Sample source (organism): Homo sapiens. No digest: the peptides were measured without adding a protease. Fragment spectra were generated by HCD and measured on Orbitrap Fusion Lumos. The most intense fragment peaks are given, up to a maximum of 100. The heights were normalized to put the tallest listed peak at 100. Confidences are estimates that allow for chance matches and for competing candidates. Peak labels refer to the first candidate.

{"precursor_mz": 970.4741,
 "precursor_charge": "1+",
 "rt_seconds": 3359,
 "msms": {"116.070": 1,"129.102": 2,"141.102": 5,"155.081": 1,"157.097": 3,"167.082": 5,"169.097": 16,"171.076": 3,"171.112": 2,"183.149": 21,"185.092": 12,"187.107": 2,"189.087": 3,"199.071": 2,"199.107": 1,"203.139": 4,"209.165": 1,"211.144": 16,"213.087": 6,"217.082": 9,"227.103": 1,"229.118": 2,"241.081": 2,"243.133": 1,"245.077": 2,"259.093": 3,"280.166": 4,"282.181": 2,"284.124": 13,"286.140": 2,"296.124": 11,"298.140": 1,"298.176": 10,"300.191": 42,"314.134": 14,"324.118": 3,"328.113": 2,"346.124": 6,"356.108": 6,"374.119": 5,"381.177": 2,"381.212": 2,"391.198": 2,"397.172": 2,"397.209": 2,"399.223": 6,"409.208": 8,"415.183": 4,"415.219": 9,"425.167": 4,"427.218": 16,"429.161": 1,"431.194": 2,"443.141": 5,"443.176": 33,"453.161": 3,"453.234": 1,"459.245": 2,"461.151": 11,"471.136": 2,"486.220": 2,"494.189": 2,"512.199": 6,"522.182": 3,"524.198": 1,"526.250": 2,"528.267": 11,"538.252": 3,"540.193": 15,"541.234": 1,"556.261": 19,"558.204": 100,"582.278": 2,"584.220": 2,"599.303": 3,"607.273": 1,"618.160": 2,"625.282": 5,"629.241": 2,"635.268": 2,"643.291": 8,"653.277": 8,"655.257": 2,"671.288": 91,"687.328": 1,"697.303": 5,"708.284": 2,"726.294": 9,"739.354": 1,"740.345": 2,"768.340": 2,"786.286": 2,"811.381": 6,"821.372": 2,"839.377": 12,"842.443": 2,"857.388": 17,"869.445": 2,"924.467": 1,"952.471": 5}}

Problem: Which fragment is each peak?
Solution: 183.149 -> a2 | 203.139 -> y2 | 211.144 -> b2 | 282.181 -> y3-H2O | 284.124 -> internal DPA | 296.124 -> internal PSE-H2O | 298.176 -> b3 | 300.191 -> y3 | 314.134 -> internal PSE | 328.113 -> internal SEE-H2O | 346.124 -> internal SEE | 356.108 -> internal EED-H2O | 374.119 -> internal EED | 397.209 -> y4-H2O | 399.223 -> a4 | 409.208 -> b4-H2O | 415.219 -> y4 | 427.218 -> b4 | 443.176 -> internal PSEE | 461.151 -> internal SEED | 526.250 -> y5-H2O | 528.267 -> a5 | 538.252 -> b5-H2O | 556.261 -> b5 | 558.204 -> internal PSEED | 643.291 -> a6 | 653.277 -> b6-H2O | 655.257 -> internal PSEEDP | 671.288 -> b6 | 740.345 -> a7 | 768.340 -> b7 | 811.381 -> a8 | 821.372 -> b8-H2O | 839.377 -> b8 | 857.388 -> y8

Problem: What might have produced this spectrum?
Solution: LPSEEDPAL (confidence 99%)

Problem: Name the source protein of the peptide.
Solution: FERM domain-containing protein 4B (FRMD4B, Q9Y2L6), residues 492 to 500.

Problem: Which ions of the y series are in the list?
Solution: y2, y3, y4 and y8.

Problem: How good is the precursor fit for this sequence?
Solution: The mass error is +1.4 ppm, as the calculated m/z is 970.4728.